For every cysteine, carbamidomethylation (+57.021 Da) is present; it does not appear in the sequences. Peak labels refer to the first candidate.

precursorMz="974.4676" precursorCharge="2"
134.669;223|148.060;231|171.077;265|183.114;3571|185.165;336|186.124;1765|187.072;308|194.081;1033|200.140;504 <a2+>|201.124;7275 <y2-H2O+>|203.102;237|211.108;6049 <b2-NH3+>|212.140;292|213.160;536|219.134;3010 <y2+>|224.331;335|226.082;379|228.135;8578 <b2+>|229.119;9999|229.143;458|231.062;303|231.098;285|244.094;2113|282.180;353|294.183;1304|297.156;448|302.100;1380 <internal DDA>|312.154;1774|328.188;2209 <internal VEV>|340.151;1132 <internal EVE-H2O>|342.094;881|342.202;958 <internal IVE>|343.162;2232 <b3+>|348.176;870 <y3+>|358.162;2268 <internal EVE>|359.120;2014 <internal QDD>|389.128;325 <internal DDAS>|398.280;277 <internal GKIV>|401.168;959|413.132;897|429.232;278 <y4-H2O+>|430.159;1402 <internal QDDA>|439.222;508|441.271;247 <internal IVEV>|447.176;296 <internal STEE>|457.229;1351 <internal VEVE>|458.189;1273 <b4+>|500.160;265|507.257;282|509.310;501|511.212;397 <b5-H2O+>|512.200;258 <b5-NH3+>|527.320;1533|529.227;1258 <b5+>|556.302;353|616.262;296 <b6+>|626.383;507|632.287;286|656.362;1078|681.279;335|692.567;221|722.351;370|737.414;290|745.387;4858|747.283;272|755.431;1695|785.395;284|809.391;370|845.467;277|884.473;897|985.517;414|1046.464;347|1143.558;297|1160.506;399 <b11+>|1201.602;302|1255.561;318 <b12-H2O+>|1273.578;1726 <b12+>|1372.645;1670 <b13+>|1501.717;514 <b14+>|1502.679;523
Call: VQDDASTEEGKIVEVEVT, 90%
Modified residues: none
Elemental formula: C81H134N20O35
Theoretical neutral mass: 1946.9320 Da
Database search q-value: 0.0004
Observed mass: 1946.921 Da
Peptide ends: one end was not made by the enzyme

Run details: Derived from Sordaria macrospora. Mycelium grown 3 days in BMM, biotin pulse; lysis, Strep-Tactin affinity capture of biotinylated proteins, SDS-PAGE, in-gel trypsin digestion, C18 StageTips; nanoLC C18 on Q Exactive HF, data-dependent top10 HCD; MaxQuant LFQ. Experimental condition: material: mycelium, biotin affinity-enriched proteins; medium: Biomalt maize medium. Cleavage enzyme: trypsin. Data were collected on Q Exactive HF. Multiply charged fragments may be listed at their singly charged m/z, since the data were charge-deconvoluted.